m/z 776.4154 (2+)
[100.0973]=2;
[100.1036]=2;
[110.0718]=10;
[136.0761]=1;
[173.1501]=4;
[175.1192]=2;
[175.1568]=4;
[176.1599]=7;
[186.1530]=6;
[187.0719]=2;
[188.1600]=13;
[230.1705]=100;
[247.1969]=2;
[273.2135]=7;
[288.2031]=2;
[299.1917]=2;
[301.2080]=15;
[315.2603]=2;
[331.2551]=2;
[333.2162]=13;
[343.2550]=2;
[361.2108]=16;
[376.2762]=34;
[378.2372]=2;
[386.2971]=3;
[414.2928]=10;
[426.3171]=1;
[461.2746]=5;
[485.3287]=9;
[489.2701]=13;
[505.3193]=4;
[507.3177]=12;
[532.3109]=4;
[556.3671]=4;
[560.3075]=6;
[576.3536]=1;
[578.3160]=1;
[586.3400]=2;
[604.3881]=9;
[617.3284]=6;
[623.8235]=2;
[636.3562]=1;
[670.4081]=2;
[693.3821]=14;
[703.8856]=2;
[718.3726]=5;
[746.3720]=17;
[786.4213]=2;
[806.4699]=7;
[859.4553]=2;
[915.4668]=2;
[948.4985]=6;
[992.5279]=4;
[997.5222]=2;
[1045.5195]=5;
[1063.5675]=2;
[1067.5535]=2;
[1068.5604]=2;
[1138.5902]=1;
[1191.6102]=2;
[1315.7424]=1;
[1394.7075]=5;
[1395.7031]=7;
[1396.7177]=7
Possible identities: {"[TMT6plex]-MQAGEIGEMK[TMT6plex]": 0.90}
Elemental formula: C60[13C]8H116N14[15N]2O20S2
Explained intensity: 61%
Bond coverage: 9 of 9
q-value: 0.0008
Source protein: Y-box-binding protein 3 (Ybx3, Q9JKB3)
Protein's organism: Mus musculus
Precursor neutral mass: 1550.816 Da
Residues whose order the peaks leave open: none
Matched peaks: {"tag ion": 230.1705, "a(1)": 333.2162, "b(1)": 361.2108, "y(1)": 376.2762, "a(2)": 461.2746, "b(2)": 489.2701, "y(2)": 507.3177, "a(3)": 532.3109, "b(3)": 560.3075, "b(4)": 617.3284, "y(3)": 636.3562, "y(4)": 693.3821, "a(5)": 718.3726, "b(5)": 746.3720, "y(5)": 806.4699, "b(6)": 859.4553, "y(7)": 992.5279, "b(8)": 1045.5195, "y(8)": 1063.5675}

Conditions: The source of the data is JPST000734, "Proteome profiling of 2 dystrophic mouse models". Taxonomy: Mus musculus. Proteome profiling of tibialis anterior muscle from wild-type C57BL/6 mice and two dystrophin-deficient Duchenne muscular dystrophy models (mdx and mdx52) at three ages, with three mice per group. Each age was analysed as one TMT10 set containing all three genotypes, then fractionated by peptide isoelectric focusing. Conditions of this sample: strain: C57BL/6 background; material: tibialis anterior muscle; health: mixed: healthy and Duchenne muscular dystrophy models; time: 80 weeks of age; multiplexed genotypes: wild type, mdx, mdx52 (3 mice each); fraction: IEF fraction 54. The protease here was trypsin. Instrument used: Q Exactive. Fragmentation used: HCD.